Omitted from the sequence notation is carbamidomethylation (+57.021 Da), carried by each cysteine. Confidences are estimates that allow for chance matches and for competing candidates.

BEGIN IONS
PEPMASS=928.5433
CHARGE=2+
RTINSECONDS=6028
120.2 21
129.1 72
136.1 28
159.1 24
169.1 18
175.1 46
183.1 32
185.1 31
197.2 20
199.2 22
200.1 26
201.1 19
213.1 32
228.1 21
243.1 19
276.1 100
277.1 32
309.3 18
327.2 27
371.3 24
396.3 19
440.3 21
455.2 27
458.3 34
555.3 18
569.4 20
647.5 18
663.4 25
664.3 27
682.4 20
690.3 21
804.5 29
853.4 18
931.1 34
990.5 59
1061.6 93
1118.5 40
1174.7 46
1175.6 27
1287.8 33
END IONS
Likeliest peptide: KVVIELLAWQFASPVR (99%)
Mods: none
Chemical formula: C89H142N22O21
Share of listed intensity explained: 47%
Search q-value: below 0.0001
Taxon: Mycolicibacterium smegmatis
Observed mass: 1855.072 Da
Residues whose order the peaks leave open: K1-V2, I4-E5, Q10-A12, P14-V15
What each peak is: y1 +R = 175.1, y3 +PV = 371.3, y4 +S = 458.3, y7 +QFA = 804.5, y8 +W = 990.5, y9 +A = 1061.6, y10 +L = 1174.7, y11 +L = 1287.8, b2 +KV = 228.1, b3 +V = 327.2, b5 +IE = 569.4, b6 +L = 682.4, b3-H2O = 309.3, a2 = 200.1, b4 or y4-H2O = 440.3, F immonium = 120.2, W immonium = 159.1, y10+i = 1175.6

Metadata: Source species: Mycolicibacterium smegmatis. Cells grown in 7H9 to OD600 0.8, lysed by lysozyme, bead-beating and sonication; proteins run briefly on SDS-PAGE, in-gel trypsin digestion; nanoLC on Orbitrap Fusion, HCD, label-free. Experimental condition: material: whole cells; medium: Middlebrook 7H9; time: mid-exponential phase (OD600 0.8); genotype: nagA deletion mutant. Protein digestion was performed with trypsin. Instrument used: Orbitrap Fusion. Fragment m/z values are accurate only to about 0.5.